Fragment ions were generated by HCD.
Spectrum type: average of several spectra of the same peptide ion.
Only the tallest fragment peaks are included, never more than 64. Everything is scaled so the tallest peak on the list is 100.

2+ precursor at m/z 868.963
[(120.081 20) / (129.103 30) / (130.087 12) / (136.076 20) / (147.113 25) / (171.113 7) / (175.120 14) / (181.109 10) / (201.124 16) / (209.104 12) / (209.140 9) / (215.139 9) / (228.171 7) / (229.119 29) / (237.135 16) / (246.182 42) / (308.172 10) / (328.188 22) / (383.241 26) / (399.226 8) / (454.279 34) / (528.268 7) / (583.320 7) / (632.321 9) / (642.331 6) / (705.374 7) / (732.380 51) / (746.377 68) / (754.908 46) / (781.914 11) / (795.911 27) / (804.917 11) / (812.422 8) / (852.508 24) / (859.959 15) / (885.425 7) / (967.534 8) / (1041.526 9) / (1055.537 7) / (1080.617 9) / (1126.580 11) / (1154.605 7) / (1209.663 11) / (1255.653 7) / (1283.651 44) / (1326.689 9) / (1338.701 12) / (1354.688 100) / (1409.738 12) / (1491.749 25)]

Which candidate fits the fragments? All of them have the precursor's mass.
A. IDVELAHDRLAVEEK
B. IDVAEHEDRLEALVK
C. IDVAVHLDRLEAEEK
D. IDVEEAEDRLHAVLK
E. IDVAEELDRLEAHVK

IDVAEELDRLEAHVK, labeled E. How many b and y ions match? 8 for A, 15 for B, 10 for C, 9 for D and 27 for E.

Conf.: 99%
Ion assignments: 147.113 y1; 246.182 y2; 383.241 y3; 454.279 y4; 583.320 y5; 852.508 y7; 967.534 y8; 1080.617 y9; 1209.663 y10; 1338.701 y11; 1409.738 y12; 705.374 y12^2+; 754.908 y13^2+; 812.422 y14^2+; 229.119 b2; 328.188 b3; 399.226 b4; 528.268 b5; 885.425 b8; 1041.526 b9; 1154.605 b10; 1283.651 b11; 642.331 b11^2+; 1354.688 b12; 1491.749 b13; 746.377 b13^2+; 795.911 b14^2+; 129.103 y1-18; 130.087 y1-17; 228.171 y2-18; 201.124 a2; 1255.653 a11; 1326.689 a12; 859.959 prec-18^2+; 171.113 VA internal; 181.109 AH-28 internal; 209.104 AH internal; 209.140 HV-28 internal; 237.135 HV internal; 308.172 AHV internal